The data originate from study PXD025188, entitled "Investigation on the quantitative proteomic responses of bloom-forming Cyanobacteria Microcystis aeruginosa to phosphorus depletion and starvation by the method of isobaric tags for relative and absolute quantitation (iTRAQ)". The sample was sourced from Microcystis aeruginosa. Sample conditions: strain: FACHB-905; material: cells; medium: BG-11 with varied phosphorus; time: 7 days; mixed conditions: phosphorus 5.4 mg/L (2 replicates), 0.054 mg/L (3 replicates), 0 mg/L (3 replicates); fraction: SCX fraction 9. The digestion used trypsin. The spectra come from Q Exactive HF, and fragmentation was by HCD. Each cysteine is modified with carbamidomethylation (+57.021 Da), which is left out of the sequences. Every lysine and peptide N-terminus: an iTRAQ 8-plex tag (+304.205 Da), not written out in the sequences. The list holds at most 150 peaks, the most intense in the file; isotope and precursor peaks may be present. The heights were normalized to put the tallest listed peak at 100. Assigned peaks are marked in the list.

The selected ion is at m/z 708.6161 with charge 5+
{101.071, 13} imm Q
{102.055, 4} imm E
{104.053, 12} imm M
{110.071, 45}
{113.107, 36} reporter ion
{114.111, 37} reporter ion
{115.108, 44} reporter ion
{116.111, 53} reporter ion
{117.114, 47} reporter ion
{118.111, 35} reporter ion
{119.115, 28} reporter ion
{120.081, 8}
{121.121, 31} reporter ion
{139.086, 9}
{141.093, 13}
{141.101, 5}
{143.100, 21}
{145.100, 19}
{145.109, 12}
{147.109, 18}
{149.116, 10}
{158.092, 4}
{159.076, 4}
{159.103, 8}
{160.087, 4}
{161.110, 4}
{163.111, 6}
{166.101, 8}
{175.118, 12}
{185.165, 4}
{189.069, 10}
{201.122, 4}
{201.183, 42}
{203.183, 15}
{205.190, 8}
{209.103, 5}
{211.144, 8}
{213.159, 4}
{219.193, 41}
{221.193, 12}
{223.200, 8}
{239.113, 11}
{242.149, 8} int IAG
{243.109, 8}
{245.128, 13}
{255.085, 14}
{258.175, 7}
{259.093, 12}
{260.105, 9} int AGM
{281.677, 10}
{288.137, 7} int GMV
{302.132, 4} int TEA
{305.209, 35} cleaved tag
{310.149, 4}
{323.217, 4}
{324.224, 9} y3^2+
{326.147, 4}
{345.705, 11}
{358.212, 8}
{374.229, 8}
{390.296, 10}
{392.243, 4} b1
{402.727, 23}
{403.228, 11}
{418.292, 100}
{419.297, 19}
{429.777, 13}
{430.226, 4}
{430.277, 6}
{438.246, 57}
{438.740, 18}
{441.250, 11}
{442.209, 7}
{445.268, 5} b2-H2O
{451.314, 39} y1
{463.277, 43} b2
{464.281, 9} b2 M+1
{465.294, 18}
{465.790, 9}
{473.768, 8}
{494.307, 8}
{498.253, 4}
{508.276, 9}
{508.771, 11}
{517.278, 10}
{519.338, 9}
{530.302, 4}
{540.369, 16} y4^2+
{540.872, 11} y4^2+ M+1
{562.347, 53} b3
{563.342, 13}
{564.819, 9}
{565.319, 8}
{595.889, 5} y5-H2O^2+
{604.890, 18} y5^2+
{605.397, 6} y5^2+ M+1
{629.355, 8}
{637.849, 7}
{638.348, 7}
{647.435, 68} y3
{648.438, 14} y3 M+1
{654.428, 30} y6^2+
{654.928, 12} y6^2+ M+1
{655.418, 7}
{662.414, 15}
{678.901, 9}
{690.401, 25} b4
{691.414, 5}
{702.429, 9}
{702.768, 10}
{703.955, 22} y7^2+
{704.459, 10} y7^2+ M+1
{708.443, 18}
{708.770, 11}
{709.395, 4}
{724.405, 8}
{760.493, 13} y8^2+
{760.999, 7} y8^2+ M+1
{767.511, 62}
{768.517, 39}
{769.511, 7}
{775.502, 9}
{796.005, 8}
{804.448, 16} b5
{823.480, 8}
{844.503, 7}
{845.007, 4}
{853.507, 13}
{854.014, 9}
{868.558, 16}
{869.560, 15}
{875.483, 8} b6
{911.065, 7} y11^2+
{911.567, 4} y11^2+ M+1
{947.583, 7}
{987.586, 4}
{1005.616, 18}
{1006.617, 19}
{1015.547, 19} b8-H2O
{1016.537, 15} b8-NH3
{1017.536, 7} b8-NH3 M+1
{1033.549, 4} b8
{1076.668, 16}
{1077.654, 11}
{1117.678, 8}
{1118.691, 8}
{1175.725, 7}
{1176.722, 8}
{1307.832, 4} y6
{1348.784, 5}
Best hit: SAVQNAASIAGMVLTTEALVVEKPVK (confidence 99%)
Calculated monoisotopic mass: 3538.0572 Da
Precursor error: -3.7 ppm
Explained intensity: 41%
Bond coverage: 15 of 25
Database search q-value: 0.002
Source protein: Chaperonin GroEL (groEL2, B0JMZ9)
Precursor neutral mass: 3538.044 Da